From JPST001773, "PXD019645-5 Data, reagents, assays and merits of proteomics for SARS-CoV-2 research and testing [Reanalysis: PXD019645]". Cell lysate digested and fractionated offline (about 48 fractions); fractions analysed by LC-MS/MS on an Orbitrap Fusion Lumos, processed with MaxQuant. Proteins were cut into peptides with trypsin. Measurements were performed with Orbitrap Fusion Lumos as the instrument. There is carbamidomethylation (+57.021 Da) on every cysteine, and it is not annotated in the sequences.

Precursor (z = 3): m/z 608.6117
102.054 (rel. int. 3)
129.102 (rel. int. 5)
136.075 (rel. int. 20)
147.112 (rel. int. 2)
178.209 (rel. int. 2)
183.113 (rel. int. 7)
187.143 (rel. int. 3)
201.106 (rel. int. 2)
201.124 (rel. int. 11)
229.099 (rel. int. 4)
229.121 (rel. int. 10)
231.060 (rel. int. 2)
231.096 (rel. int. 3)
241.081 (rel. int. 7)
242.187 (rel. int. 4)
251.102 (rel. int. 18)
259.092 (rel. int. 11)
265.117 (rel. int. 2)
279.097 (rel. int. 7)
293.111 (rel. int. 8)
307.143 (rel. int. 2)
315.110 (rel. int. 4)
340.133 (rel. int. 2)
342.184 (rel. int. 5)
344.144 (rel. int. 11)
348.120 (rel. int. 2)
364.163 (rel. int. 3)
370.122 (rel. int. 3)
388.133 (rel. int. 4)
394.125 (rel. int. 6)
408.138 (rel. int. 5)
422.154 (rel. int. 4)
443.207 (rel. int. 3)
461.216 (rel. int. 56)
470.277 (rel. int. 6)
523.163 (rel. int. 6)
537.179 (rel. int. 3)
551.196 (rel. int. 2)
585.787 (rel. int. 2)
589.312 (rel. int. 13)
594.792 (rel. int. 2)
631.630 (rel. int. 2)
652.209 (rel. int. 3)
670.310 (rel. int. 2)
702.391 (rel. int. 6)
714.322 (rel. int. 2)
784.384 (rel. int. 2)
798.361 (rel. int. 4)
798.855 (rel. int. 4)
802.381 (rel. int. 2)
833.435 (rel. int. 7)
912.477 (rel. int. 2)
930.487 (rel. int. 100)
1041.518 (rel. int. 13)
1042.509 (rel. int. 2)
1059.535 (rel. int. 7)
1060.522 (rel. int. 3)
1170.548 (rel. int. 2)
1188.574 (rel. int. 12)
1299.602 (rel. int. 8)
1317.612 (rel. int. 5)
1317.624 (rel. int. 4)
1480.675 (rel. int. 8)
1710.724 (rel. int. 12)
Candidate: IDDYEEEPMLKPGCK
ID confidence: 99%
Modified residues: only the fixed ones; Formula: C78H122N18O28S2; Calculated monoisotopic mass: 1822.8117 Da; Explained intensity: 92%; Cleavages seen: 14 of 14; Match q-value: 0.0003; Stretches of unproven order: none
Peaks accounted for: y_1 +K = 147.112, y_2 +C = 307.143, y_3 +G = 364.163, y_4 +P = 461.216, y_5 +K = 589.312, y_6 +L = 702.391, y_7 +M = 833.435, y_8 +P = 930.487, y_9 +E = 1059.535, y_10 +E = 1188.574, y_10 2+ = 594.792, y_11 +E = 1317.624, y_12 +Y = 1480.675, y_13 2+ +D = 798.361, y_14 +D = 1710.724, b_2 +ID = 229.121, b_3 +D = 344.144, y_1-H2O = 129.102, y_4-H2O = 443.207, y_9-H2O = 1041.518, y_9-NH3 = 1042.509, y_10-H2O = 1170.548, y_10-H2O 2+ = 585.787, y_11-H2O = 1299.602, a_2 = 201.124, internal PM-CO = 201.106, internal PM = 229.099, internal DD = 231.060, internal EE-CO = 231.096, internal EE-H2O = 241.081, internal LK = 242.187, internal DY-CO = 251.102, internal EE = 259.092, internal YE-CO = 265.117, internal DY = 279.097, internal YE = 293.111, internal PGC = 315.110, internal PML = 342.184, internal EEE-H2O = 370.122, internal EEE = 388.133, internal DDY = 394.125, internal DYE = 408.138, internal YEE = 422.154, internal PMLK = 470.277, internal DDYE = 523.163, internal DYEE = 537.179, internal YEEE = 551.196, imm E = 102.054, imm Y = 136.075, y_13 2+ isotope = 798.855